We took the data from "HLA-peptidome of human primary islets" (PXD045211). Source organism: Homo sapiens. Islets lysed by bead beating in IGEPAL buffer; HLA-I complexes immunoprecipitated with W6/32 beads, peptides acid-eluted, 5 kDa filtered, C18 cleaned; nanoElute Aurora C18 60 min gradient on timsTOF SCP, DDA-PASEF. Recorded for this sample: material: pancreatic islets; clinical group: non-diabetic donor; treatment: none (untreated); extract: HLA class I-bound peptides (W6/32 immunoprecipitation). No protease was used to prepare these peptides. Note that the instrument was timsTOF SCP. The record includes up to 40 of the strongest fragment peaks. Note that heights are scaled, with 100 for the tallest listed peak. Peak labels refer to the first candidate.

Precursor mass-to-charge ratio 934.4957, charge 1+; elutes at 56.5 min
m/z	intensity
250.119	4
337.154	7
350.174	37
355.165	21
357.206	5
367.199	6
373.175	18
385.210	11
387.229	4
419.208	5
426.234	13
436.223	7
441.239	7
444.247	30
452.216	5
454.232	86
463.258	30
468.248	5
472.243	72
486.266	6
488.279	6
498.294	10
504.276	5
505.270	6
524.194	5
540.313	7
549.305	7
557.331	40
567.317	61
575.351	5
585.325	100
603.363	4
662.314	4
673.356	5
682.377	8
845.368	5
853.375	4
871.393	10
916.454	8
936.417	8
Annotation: y3+ +PSF 350.174 | y4+ +L 463.258 | b4+ 373.175 | b5+ +V 472.243 | b6+ +L 585.325 | b7+ +P 682.377 | b4-H2O+ 355.165 | b5-H2O+ 454.232 | b6-H2O+ 567.317 | a5+ 444.247 | a6+ 557.331 | int(PTSV) 385.210 | int(PTSVL) 498.294
Best hit: SPTSVLPSF [almost certain]
Molecular formula: C43H67N9O14
Theoretical neutral mass: 933.4807 Da
Matched intensity: 76%
Bonds covered: 4 of 8
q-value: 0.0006
Protein: Tuberin (TSC2, P49815)
Location: 315-323
Order not shown by the fragments: S1-S4, S8-F9